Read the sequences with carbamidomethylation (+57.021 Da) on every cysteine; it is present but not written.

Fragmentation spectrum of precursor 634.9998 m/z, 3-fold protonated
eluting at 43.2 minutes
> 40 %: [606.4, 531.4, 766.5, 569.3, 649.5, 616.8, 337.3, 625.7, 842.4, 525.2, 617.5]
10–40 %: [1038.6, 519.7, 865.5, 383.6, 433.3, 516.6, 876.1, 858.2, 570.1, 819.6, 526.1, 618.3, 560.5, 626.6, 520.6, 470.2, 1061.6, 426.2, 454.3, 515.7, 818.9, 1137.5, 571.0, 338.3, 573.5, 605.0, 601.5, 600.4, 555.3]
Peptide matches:
#1 STFQAHVAPVVCPEQVK[+6.0201] (0.99)
Molecular formula: C78[13C]6H133N23O25S | Monoisotopic mass: 1901.9765 Da | Cleavages seen: 8 of 16 | From protein: Protein IMPACT (Impact, O55091) | Precursor neutral mass: 1901.978 Da | Order not fixed by the main ion series: S1-T2, F3-H6, V7-A8, P13-V16
What each peak is:
  606.4 y5
  766.5 y6
  383.6 y6²⁺
  865.5 y7
  433.3 y7²⁺
  1061.6 y9
  531.4 y9²⁺
  616.8 y11²⁺
  858.2 y15²⁺
  842.4 b8
  470.2 b9²⁺
  1038.6 b10
  519.7 b10²⁺
  1137.5 b11
  569.3 b11²⁺
  649.5 b12²⁺
  876.1 b16²⁺
  560.5 b11-H2O²⁺

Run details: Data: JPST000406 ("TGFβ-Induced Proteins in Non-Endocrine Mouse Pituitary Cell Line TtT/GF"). organism=Mus musculus. Sample details: strain: TtT/GF; material: cultured cells; silac mix: vehicle (light) and TGFβ (heavy); fraction: fraction 14. Proteolytic enzyme: trypsin. Tandem mass spectra were obtained on LTQ Orbitrap. The fragment scans are low resolution (about ±0.5 m/z).